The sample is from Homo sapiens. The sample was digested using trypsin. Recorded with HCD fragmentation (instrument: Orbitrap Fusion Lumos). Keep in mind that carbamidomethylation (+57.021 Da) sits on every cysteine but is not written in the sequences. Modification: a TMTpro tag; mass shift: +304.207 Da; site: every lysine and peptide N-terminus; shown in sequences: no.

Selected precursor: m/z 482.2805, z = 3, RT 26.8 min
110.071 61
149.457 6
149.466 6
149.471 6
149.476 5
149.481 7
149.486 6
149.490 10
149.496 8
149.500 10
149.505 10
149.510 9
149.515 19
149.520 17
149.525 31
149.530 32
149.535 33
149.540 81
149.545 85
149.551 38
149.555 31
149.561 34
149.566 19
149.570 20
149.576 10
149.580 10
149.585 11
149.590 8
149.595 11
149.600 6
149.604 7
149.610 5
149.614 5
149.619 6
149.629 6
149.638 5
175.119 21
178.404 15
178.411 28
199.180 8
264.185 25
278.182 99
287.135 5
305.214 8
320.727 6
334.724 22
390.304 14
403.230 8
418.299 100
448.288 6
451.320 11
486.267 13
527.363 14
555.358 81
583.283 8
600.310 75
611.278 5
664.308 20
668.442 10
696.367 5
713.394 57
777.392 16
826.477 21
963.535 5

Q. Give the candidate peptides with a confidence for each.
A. LHLINM(+15.99)VER
Match probability: 99%

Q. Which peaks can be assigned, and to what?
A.
175.119 → y1
403.230 → y3
664.308 → y5
777.392 → y6
418.299 → b1
555.358 → b2
278.182 → b2++
668.442 → b3
334.724 → b3++
448.288 → b5++
287.135 → y2-NH3
486.267 → y4-CH4SO
600.310 → y5-CH4SO
713.394 → y6-CH4SO
826.477 → y7-CH4SO
963.535 → y8-CH4SO
390.304 → a1
527.363 → a2
110.071 → imm. H
305.214 → whole tag

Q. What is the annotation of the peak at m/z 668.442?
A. m/z 668.442: b3, the first 3 residues (LHL), charge 1+.